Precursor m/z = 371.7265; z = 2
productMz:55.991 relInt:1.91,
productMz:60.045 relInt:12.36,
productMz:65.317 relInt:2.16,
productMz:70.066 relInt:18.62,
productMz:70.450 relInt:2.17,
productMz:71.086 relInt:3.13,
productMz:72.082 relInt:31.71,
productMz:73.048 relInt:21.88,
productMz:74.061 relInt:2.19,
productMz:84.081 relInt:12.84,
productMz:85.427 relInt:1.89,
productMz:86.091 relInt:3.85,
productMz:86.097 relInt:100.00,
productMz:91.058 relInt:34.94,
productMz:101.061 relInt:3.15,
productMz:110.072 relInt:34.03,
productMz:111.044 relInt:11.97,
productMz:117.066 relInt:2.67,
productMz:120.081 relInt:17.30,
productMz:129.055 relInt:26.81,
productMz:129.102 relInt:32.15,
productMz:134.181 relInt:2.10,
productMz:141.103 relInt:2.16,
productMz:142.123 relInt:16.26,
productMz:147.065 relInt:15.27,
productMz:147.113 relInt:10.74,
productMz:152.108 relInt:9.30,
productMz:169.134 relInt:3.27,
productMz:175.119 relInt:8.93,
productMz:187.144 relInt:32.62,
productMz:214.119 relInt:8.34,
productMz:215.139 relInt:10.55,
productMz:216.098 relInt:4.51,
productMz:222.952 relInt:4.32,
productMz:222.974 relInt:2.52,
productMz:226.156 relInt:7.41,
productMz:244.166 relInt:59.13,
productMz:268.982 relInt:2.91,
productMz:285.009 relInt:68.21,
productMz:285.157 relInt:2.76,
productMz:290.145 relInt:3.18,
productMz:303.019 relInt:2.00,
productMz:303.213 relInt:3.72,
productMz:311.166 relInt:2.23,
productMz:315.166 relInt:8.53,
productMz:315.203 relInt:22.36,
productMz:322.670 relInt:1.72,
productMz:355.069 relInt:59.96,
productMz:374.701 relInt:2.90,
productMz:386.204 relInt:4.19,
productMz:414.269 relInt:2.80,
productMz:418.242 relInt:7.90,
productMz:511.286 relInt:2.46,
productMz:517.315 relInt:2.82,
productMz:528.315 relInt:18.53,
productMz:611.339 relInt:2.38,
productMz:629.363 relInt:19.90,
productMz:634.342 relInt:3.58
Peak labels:
imm P 70.066
imm V 72.082
imm T 74.061
imm K-NH3 84.081
imm L/I 86.097
y1-H2O 129.102
y1 147.113
a2 187.144
internal NV 214.119
b2 215.139
internal TN 216.098
y2-H2O 226.156
y2 244.166
internal NVA 285.157
internal TNV 315.166
y3 315.203
internal TNVA 386.204
y4 414.269
y5-NH3 511.286
y5 528.315
y6 629.363
Top candidate: LTNVAPK (prob. 99%)
Molecular formula: C33H59N9O10 | Monoisotopic mass: 741.4385 Da | Mass error: -0.1 ppm | Explained intensity: 50% | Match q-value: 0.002 | Protein match: Elongation factor 1-gamma (BJF96_g5925, A0A2J8CL00) | Organism: Verticillium dahliae | Measured neutral mass: 741.438 Da | Order taken from the database: none

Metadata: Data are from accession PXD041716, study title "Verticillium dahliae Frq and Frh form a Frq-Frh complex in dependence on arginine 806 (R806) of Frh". Material from Verticillium dahliae JR2 was analysed. Proteins were subjected to digestion with trypsin. For these measurements the instrument was Q Exactive HF. The software merged each recognised isotope cluster into one peak at charge 1.